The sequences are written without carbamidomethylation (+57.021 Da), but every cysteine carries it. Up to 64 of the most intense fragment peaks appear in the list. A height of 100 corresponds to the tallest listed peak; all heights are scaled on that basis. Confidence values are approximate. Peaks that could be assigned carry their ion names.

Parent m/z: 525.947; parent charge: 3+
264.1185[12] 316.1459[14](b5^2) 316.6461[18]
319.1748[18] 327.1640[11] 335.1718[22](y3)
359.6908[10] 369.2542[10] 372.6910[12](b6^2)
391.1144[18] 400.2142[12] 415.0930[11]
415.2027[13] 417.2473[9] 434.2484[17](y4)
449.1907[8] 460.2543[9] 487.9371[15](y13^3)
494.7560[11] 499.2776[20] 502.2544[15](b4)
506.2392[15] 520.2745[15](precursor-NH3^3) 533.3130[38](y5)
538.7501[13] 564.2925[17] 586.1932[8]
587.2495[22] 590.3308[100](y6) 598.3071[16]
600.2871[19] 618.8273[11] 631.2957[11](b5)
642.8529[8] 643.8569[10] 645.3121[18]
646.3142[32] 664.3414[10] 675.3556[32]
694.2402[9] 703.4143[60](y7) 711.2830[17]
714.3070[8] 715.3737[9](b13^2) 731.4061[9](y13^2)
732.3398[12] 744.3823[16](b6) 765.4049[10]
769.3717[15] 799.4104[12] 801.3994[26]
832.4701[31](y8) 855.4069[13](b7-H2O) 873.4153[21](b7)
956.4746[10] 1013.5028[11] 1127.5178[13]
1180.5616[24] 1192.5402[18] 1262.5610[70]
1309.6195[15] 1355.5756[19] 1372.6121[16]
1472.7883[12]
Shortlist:
  NLHHELELGVVMGK | 99%
Modifications: none | Chemical formula: C69H114N20O20S | Backbone bonds with an ion: 10 of 13 | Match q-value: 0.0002 | Source protein: Oxaloacetate tautomerase FAHD1, mitochondrial (FAHD1, Q6P587) | Neutral mass: 1574.819 Da

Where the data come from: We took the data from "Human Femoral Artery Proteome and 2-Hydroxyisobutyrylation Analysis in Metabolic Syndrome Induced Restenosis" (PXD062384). Origin (species): Homo sapiens. Digestion protease: trypsin. Instrument = timsTOF Pro. Note that fragments of known charge are reported as if singly charged.